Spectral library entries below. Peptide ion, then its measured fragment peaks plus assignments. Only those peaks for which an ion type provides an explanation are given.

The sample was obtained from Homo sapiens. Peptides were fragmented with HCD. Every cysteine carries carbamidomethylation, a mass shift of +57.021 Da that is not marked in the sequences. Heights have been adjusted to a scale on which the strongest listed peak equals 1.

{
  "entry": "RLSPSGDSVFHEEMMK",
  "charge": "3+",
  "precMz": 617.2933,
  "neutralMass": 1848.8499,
  "ions": [[110.072, 0.234, "immonium H"], [120.082, 0.415, "immonium F"], [129.103, 0.324, "y1-H2O"], [130.087, 0.290, "y1-NH3"], [147.113, 0.461, "y1"], [278.155, 0.184, "y2"], [357.223, 0.138, "b3"], [400.703, 0.121, "b8++"], [402.675, 0.420, "y6++"], [409.196, 0.134, "y3"], [476.208, 0.603, "y7++"], [538.241, 0.131, "y4"], [569.260, 0.347, "y9++"], [592.293, 0.155, "b11++"], [611.291, 0.225, "p-H2O+++"], [611.621, 0.311, "p-NH3+++"], [656.818, 0.266, "b12++"], [667.279, 0.319, "y5"], [713.360, 0.784, "b7"], [721.342, 1.000, "b13++"], [782.385, 0.234, "b8-H2O"], [786.860, 0.673, "b14++"], [800.392, 0.640, "b8"], [804.336, 0.564, "y6"], [852.384, 0.163, "b15++"], [852.884, 0.187, "b15++ 13C"], [871.471, 0.202, "a9"], [899.461, 0.590, "b9"], [951.412, 0.674, "y7"], [1046.529, 0.363, "b10"]]
}
Est. probability: 0.99